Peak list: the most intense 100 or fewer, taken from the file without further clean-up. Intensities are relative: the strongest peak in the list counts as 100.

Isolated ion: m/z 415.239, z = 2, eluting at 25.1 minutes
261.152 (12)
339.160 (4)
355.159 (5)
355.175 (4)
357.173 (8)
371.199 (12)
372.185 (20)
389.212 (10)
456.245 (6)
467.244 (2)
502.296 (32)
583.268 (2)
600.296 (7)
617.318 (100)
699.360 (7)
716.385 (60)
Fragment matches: y2 +NK = 261.152 | y3 +Q = 389.212 | y4 +L = 502.296 | y5 +D = 617.318 | y6 +V = 716.385 | y3-H2O = 371.199 | y3-NH3 = 372.185 | y5-NH3 = 600.296 | y6-NH3 = 699.360 | int. DLQ = 357.173
Match: IVDLQNK
Confidence: 0.99
Monoisotopic mass: 828.4705 Da | Share of listed intensity explained: 92% | Bonds covered: 5 of 6 | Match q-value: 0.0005 | From protein: Laccase BP76 (A0A0S3AND7) | Protein positions: 123-129 | Neutral mass: 828.463 Da | Residues the ladder does not order: N6-K7

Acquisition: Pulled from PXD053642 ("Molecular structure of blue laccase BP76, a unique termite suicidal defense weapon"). In terms of species, the sample is from Neocapritermes taracua. Sample details: material: purified blue laccase BP76 protein; extract: LysC and trypsin digest. The proteins had been digested by trypsin. The mass spectrometer used for acquisition was timsTOF SCP.